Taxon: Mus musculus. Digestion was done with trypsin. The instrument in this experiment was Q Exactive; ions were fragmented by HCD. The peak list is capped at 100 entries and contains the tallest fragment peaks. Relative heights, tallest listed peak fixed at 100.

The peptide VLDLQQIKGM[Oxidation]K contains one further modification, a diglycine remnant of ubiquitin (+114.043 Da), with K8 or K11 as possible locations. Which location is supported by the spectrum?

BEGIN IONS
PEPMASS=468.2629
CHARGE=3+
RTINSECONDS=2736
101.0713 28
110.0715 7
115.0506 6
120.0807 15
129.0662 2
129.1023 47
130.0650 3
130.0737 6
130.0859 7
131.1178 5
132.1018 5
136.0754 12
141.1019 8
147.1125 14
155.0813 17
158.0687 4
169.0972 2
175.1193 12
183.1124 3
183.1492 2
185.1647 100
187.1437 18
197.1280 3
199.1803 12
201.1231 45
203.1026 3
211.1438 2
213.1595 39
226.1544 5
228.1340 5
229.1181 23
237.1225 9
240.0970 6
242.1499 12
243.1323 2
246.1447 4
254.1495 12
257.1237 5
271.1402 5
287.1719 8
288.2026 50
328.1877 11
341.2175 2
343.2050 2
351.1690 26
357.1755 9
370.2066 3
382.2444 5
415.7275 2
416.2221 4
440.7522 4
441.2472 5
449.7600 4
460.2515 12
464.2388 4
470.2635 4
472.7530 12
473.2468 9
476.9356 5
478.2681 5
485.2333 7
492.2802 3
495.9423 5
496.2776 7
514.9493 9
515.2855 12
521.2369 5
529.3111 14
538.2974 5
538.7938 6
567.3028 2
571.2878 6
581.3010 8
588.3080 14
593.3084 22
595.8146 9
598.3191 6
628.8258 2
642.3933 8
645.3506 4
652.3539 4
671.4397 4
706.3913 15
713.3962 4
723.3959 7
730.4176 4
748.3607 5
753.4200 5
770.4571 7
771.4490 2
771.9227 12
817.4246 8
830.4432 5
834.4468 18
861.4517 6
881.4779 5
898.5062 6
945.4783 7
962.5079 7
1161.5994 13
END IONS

The modification must be on K8, not on K11, to fit y(1) at 147.1125 and y(3) at 351.1690. VLDLQQIK[GG]GM[Oxidation]K, with K8 as the site.

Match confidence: 99%
Annotation:
imm. Q 101.0713
y(1)-H2O 129.1023
y(1)-NH3 130.0859
y(1) 147.1125
a(2) 185.1647
b(2) 213.1595
y(3)-CH4SO 287.1719
b(3) 328.1877
y(3) 351.1690
DLQ internal 357.1755
LQQ internal 370.2066
LDLQ internal 470.2635
y(7)-NH3++ 473.2468
DLQQ internal 485.2333
y(4)-CH4SO 529.3111
y(8)++ 538.2974
y(8)++ iso1 538.7938
y(4) 593.3084
y(9)++ 595.8146
y(5)-CH4SO 642.3933
y(10)++ 652.3539
y(5) 706.3913
y(6)-NH3 817.4246
y(6) 834.4468
y(7)-CH4SO 898.5062
y(7)-NH3 945.4783
y(7) 962.5079